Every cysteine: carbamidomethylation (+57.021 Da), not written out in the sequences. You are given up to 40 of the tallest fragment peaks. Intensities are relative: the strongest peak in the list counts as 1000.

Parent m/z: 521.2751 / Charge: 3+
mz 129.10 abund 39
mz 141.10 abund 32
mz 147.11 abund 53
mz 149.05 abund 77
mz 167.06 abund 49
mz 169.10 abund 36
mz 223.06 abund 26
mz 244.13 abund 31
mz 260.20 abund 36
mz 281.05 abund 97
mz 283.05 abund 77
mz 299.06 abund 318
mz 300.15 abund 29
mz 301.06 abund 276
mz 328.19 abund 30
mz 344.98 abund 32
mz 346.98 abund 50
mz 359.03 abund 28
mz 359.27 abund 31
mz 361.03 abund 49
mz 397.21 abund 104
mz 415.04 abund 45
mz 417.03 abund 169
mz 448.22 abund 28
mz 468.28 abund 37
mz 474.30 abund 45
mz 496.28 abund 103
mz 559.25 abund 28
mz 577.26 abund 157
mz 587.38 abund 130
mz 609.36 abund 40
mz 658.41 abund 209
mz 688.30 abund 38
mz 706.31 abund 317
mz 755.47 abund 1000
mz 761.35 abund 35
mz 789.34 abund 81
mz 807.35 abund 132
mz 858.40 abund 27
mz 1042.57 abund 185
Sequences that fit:
* KDFGEETPALDVLK | 0.99
Elemental formula: C70H112N16O24; Monoisotopic mass: 1560.8035 Da; Explained intensity: 63%; Bond coverage: 11 of 13; Neutral mass: 1560.803 Da; Peptide ends: one end was not made by the enzyme
Identified fragments: 129.10 is y1-H2O+; 141.10 is internal-PA-CO; 147.11 is y1+; 169.10 is internal-PA; 244.13 is b2+; 260.20 is y2+; 300.15 is internal-ALD; 328.19 is internal-LDV; 359.27 is y3+; 397.21 is internal-PALD; 448.22 is b4+; 474.30 is y4+; 496.28 is internal-PALDV; 559.25 is b5-H2O+; 577.26 is b5+; 587.38 is y5+; 609.36 is internal-PALDVL; 658.41 is y6+; 688.30 is b6-H2O+; 706.31 is b6+; 755.47 is y7+; 789.34 is b7-H2O+; 807.35 is b7+

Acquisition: The study covers Spodoptera frugiperda and Trichoplusia ni. Experimental condition: strain: High Five; material: cells; extract: tryptic peptides, high pH reversed-phase prefractionated; method: MaxQuant Andromeda peak list, HCD FTMS. Protease for the digest: trypsin. Fragment m/z values are singly charged equivalents where a charge could be assigned, and as recorded otherwise.